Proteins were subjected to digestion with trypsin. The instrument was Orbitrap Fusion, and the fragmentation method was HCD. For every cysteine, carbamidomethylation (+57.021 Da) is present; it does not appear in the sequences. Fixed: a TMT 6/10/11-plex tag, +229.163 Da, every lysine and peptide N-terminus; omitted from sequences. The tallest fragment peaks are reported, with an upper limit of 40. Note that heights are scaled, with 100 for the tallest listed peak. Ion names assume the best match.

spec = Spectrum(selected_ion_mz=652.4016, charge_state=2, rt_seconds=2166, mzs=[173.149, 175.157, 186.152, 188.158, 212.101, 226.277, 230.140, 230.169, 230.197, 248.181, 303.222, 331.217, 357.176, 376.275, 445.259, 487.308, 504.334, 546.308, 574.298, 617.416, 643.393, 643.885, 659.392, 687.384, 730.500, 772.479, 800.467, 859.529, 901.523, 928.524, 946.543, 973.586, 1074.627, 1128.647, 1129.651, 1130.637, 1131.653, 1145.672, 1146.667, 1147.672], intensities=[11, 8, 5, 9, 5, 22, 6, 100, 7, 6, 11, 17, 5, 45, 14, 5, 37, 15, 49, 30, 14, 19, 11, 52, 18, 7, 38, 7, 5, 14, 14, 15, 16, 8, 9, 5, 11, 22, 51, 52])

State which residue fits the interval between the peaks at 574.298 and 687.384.
The match is leucine or isoleucine (L/I): gap 113.086, residue mass 113.084.

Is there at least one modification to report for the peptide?
No, there is none to report.

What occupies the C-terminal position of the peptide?
Lysine (K)

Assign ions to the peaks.
376.28: y1 | 504.33: y2 | 617.42: y3 | 730.50: y4 | 973.59: y6 | 331.22: b1 | 445.26: b2 | 574.30: b3 | 687.38: b4 | 800.47: b5 | 928.52: b6 | 487.31: y2-NH3 | 303.22: a1 | 546.31: a3 | 659.39: a4 | 643.39: prec-H2O(2+) | 643.89: prec-NH3(2+) | 357.18: int(NEL) | 230.17: cleaved tag

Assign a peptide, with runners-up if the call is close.
TNELLQK, probability 99%

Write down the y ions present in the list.
y1, y2, y3, y4 and y6.

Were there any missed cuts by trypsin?
Missed sites: 0.